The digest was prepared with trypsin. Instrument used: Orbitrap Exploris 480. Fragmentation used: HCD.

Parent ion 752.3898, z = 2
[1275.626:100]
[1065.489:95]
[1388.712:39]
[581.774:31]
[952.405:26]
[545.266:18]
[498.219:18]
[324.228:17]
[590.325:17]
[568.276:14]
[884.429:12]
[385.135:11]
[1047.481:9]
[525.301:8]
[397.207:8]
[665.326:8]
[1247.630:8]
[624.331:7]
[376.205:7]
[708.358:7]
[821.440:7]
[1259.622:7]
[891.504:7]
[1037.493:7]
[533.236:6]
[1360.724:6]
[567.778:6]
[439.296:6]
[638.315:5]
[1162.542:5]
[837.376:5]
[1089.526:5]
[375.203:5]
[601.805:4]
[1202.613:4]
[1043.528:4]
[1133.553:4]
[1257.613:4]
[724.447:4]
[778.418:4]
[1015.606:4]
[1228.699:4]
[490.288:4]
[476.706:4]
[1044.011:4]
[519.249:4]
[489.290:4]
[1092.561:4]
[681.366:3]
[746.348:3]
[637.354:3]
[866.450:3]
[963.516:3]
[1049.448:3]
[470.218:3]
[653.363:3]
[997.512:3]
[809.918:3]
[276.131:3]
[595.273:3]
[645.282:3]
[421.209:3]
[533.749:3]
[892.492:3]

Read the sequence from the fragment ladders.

The precursor ion at m/z 752.3898 carries charge 2+, so its neutral mass is 1502.765 Da.

b series, read from the N-terminus, starting from a proton (1.007):
b ion 421.209: +420.202 = a gap, not read here
b ion 568.276: +147.067 = F
b ion 665.326: +97.050 = P
b ion 837.376: +172.050 = possibly D + G (order not shown)
b ion 952.405: +115.029 = D
b ion 1065.489: +113.084 = L/I
b ion 1162.542: +97.053 = P
b ion 1275.626: +113.084 = L/I
b ion 1388.712: +113.086 = L/I
Beyond the last b ion, up to the whole peptide (MH+, less water): 97.05 = P

From these steps alone: <420.202>FP<172.050>DLPLLP. Mass does not tell L from I, so L stands for either.

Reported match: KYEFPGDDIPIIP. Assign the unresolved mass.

The gap of 420.202 is KYE, calculated 420.201.
The gap of 172.050 is GD, calculated 172.048.
The whole peptide comes to 1502.766 Da, against 1502.765 measured.

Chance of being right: 99%
Marked peaks: 324.228 (y3-H2O) | 385.135 (internal-PGDD) | 421.209 (b3) | 439.296 (y4) | 476.706 (b8++) | 498.219 (internal-PGDDI) | 568.276 (b4) | 581.774 (b10++) | 595.273 (internal-PGDDIP) | 638.315 (b11++) | 665.326 (b5) | 821.440 (y8-H2O) | 837.376 (b7) | 952.405 (b8) | 1037.493 (a9) | 1047.481 (b9-H2O) | 1065.489 (b9) | 1162.542 (b10) | 1247.630 (a11) | 1257.613 (b11-H2O) | 1275.626 (b11) | 1388.712 (b12)